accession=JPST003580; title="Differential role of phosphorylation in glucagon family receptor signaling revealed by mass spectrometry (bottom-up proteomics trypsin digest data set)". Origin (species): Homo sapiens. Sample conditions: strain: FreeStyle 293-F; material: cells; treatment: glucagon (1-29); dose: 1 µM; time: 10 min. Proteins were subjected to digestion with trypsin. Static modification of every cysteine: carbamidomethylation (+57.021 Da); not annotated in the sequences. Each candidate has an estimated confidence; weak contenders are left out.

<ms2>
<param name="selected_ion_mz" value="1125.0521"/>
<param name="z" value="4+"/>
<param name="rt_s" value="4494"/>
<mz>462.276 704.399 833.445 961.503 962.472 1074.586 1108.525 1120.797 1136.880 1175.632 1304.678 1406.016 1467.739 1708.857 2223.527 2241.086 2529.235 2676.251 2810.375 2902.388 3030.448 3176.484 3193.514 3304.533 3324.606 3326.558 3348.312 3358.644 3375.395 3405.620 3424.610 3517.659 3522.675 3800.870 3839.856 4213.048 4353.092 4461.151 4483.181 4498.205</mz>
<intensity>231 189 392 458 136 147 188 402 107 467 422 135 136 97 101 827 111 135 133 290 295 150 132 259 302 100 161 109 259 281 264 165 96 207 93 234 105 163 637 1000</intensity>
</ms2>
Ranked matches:
1. QGVDADINGLRQVLDNLTM(ox)EKSDLEMQYETLQEELMALK: 55%
2. QGVDADINGLRQVLDNLTMEKSDLEM(ox)QYETLQEELMALK: 30%
Too few site-determining ions to place the modification firmly.
From protein: Keratin, type I cytoskeletal 9 (KRT9, P35527); Residues: 251-289; Precursor neutral mass: 4496.179 Da
Fragment matches, assuming the first:
ion	m/z
y10	1175.632
y8	961.503
y11	1304.678
precursor-NH3^4+	1120.797
y7	833.445
b27	3030.448
b26	2902.388
b30-H2O	3405.620
b29-H2O	3304.533
y36	4213.048
y4	462.276
y6	704.399
b28-NH3	3176.484
y9	1074.586
y12	1467.739
y22	2676.251
b28	3193.514
b23	2529.235
y28	3358.644
b16	1708.857